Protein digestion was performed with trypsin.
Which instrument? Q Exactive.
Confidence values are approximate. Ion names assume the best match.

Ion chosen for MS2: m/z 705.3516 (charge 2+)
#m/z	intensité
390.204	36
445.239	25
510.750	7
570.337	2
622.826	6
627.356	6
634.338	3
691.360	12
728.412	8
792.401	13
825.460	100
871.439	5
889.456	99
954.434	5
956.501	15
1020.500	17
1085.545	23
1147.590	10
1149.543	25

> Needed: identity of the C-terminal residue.
Arginine (R)

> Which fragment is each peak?
634.338 y6 | 691.360 y7 | 792.401 y8 | 889.456 y9 | 445.239 y9 2+ | 1020.500 y10 | 510.750 y10 2+ | 1149.543 y11 | 390.204 b3 | 570.337 y6-CH4SO | 627.356 y7-CH4SO | 728.412 y8-CH4SO | 825.460 y9-CH4SO | 871.439 y9-H2O | 956.501 y10-CH4SO | 1085.545 y11-CH4SO

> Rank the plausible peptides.
IFEMPTGGAAIM(ox)R 0.99

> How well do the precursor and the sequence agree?
The calculated m/z equals 705.3494; accordingly, the error equals +3.1 ppm.

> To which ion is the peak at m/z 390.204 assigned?
That peak, m/z 390.204, is b3: the first 3 residues (IFE), charge 1+.

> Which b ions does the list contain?
b3.